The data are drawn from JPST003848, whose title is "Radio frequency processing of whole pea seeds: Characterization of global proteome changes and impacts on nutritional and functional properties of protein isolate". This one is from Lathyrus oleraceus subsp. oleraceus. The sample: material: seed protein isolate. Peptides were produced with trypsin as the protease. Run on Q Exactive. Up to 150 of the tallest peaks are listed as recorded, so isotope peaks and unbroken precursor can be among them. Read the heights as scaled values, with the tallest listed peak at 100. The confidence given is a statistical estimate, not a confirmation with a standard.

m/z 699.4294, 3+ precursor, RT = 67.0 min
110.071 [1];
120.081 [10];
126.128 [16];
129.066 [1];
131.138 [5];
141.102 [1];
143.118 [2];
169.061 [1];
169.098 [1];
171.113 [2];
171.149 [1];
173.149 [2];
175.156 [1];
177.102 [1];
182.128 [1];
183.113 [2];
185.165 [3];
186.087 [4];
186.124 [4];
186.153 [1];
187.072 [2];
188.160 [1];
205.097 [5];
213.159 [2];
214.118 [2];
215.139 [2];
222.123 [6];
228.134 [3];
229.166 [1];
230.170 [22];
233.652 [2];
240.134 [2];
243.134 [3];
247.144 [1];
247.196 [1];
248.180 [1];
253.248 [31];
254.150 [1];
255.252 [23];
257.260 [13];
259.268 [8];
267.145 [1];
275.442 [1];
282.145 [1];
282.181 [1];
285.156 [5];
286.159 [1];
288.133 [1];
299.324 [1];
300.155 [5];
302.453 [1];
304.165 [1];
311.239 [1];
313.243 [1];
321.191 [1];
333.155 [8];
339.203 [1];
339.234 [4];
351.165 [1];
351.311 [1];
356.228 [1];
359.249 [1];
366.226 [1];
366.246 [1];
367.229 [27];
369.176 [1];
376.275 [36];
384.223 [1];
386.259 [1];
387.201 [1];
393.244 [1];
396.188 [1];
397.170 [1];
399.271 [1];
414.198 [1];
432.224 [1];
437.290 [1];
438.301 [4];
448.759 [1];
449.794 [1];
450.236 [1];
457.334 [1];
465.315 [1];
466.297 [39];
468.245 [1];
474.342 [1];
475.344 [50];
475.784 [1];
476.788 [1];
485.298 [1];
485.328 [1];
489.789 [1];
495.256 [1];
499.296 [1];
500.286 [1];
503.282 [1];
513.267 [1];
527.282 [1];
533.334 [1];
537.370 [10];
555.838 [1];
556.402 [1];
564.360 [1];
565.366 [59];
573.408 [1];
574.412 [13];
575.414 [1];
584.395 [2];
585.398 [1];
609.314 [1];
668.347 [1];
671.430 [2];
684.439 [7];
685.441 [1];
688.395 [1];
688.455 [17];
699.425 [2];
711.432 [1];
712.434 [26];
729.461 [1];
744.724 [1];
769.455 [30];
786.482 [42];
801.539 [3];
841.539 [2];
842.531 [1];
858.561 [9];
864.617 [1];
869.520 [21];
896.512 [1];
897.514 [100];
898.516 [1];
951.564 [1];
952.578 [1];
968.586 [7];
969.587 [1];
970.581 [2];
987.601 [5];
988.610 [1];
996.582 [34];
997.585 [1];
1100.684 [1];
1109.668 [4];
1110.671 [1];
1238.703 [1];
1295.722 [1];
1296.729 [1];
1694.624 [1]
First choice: [TMT6plex]-HVVFGQVIEGLNVVK[TMT6plex]
Probability: 99%
Lower-ranked matches: none
Modified residues: a TMT 6/10/11-plex tag on the N-terminus and a TMT 6/10/11-plex tag on K15; Elemental formula: C92[13C]8H164N22[15N]2O24; Mass error: +5.0 ppm; Precursor neutral mass: 2095.266 Da; Stretches of unproven order: none
Matched peaks: 897.514 b6, 565.366 b3, 475.344 y2, 466.297 b2, 376.275 y1, 996.582 b7, 769.455 b5, 367.229 b1, 712.434 b4, 230.170 whole tag, 869.520 a6, 688.455 y4, 126.128 reporter, 574.412 y3, 120.081 immonium F, 537.370 a3, 858.561 y6, 333.155 internal-FGQ, 684.439 a4, 968.586 a7, 300.155 internal-IEG, 987.601 y7, 205.097 internal-FG, 285.156 internal-GQV, 131.138 reporter, 339.234 a1, 1109.668 b8, 186.124 internal-NV-CO, 186.087 internal-GQ, 438.301 a2, 801.539 y5, 228.134 internal-QV, 243.134 internal-IE, 185.165 internal-VI-CO, 671.430 y4-NH3, 214.118 internal-NV, 143.118 internal-GL-CO, 215.139 internal-IE-CO, 970.581 y7-NH3, 233.652 b2(2+), 699.425 precursor(3+), 187.072 internal-EG, 171.113 internal-GL, 213.159 internal-VI, 841.539 y6-NH3, 1295.722 b10, 169.061 internal-EG-H2O, 282.145 internal-IEG-H2O, 384.223 internal-GLNV, 432.224 internal-VFGQ, 1100.684 y8, 247.144 internal-VF, 969.587 a7 iso1, 457.334 y2-H2O, 414.198 internal-EGLN, 359.249 y1-NH3, 177.102 internal-FG-CO, 556.402 y3-H2O, 1238.703 b9, 489.789 b7-H2O(2+), 110.071 immonium H, 304.165 internal-VFG, 988.610 y7 iso1, 898.516 b6 iso1, 485.298 y7-H2O(2+), 1110.671 b8 iso1, 685.441 a4 iso1, 997.585 b7 iso1, 575.414 y3 iso1, 286.159 internal-GQV iso1, 1296.729 b10 iso1